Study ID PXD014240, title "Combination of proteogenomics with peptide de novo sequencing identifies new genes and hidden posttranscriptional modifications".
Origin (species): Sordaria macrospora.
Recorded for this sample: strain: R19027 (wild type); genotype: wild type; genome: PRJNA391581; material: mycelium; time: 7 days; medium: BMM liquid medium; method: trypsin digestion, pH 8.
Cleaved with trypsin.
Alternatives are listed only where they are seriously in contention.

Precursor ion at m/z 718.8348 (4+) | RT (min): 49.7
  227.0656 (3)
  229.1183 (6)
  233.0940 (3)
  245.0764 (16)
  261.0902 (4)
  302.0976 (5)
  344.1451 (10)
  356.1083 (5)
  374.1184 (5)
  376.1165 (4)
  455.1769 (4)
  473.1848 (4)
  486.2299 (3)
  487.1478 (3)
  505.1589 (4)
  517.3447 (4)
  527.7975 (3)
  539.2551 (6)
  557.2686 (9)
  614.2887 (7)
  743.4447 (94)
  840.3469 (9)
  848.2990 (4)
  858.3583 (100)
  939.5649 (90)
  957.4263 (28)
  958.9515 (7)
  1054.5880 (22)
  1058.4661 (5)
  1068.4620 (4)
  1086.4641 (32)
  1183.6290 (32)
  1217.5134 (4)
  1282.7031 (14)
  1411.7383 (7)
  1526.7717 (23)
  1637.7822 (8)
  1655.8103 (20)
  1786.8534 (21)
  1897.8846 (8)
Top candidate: EREAAGEDVEMEDEVEDPVPELTKR
ID confidence: secure
Alternative assignments: nothing close
Elemental formula: C118H190N32O49S
Calculated mass: 2871.3080 Da
Error: +0.7 ppm
Bond coverage: 15 of 24
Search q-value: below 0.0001
Source protein: CDC48 protein (SMACR_00109, A0A8S8ZNS3)
Observed mass: 2871.310 Da
Peaks accounted for:
  858.36 b8
  743.44 y6
  939.56 y8
  1086.46 b10
  1183.63 y10
  957.43 b9
  1526.77 y13
  1054.59 y9
  1786.85 y15
  1655.81 y14
  245.08 int ED
  1282.70 y11
  344.15 int EDV
  557.27 b5
  840.35 b8-H2O
  1897.88 y16-H2O
  1411.74 y12
  614.29 b6
  229.12 int VE
  539.26 b5-H2O
  374.12 int EDE
  356.11 int EDE-H2O
  302.10 int GED
  505.16 int EMED
  1068.46 b10-H2O
  517.34 y4
  473.18 int EDVE
  261.09 int EM
  1217.51 b11
  376.12 int MED
  227.07 int ED-H2O
  527.80 y9²⁺
  233.09 int EM-CO
  486.23 b4